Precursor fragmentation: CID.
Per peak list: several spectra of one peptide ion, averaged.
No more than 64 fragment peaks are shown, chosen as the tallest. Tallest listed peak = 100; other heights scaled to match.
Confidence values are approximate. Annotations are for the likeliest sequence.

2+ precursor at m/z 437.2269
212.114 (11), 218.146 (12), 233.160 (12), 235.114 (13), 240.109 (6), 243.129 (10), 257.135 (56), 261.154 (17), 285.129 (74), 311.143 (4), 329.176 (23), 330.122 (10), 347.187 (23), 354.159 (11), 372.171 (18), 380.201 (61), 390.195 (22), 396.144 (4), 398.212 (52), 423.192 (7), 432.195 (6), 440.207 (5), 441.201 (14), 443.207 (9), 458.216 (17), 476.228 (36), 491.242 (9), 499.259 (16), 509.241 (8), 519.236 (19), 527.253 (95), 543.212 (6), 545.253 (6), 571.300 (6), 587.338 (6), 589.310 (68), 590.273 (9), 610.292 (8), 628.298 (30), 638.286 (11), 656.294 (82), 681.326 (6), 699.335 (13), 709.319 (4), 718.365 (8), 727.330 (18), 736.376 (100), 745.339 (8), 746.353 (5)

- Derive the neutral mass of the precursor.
  It comes to 872.439 Da, via (m/z − 1.00728) × 2.

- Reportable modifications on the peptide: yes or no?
  No, there is none to report.

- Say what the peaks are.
  y(2) at 218.146; y(3) at 347.187; y(4) at 476.228; y(5) at 589.310; y(6) at 736.376; b(2) at 285.129; b(3) at 398.212; b(4) at 527.253; b(5) at 656.294; b(6) at 727.330; y(3)-H2O at 329.176; y(4)-H2O at 458.216; y(5)-H2O at 571.300; y(6)-H2O at 718.365; b(3)-H2O at 380.201; b(4)-H2O at 509.241; b(5)-H2O at 638.286; b(6)-H2O at 709.319; a(2) at 257.135; a(4) at 499.259; a(5) at 628.298; a(6) at 699.335; FL-CO internal at 233.160; LE internal at 243.129; FL internal at 261.154; EEA internal at 330.122; LEE-H2O internal at 354.159; LEE internal at 372.171; FLE internal at 390.195; LEEA internal at 443.207; FLEE internal at 519.236

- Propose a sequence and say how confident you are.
  HFLEEAK
Confidence: almost certain

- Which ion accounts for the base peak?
  m/z 736.376 represents y(6), namely the last 6 residues (FLEEAK), charge 1+.

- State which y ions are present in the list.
  y2, y3, y4, y5 and y6.

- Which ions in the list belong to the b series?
  b2, b3, b4, b5 and b6.